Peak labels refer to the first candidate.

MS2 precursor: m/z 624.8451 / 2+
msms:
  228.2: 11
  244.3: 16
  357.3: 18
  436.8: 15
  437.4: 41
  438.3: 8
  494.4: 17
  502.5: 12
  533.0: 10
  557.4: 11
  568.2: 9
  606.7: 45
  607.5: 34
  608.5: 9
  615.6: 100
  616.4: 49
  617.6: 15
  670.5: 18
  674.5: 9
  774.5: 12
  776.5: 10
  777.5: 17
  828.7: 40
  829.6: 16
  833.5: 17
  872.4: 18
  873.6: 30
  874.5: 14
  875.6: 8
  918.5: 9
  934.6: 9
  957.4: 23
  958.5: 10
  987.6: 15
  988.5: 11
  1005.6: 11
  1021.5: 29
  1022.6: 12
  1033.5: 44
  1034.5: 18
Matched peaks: 244.3 y2 +PK, 357.3 y3 +L, 557.4 y5 +EA, 670.5 y6 +L, 833.5 y7 +Y, 934.6 y8 +T, 1021.5 y9 +S, 228.2 b2 +LN, 1005.6 b9, 502.5 y9-H2O²⁺, 987.6 b9-H2O, 615.6 precursor-H2O²⁺, 1022.6 y9 M+1
Possible identities:
* LNSTYLEALPK 99%
Mods: none
Chemical formula: C57H93N13O18
Precursor error: -0.4 ppm
Bond coverage: 7 of 10
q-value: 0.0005
Order taken from the database: L1-N2, E7-A8, P10-K11

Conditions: Species in the dataset: Bathymodiolus thermophilus and Bathymodiolus azoricus. Recorded for this sample: material: gill tissue. The protein sample was treated with trypsin for digestion. The fragment scans are low resolution (about ±0.5 m/z).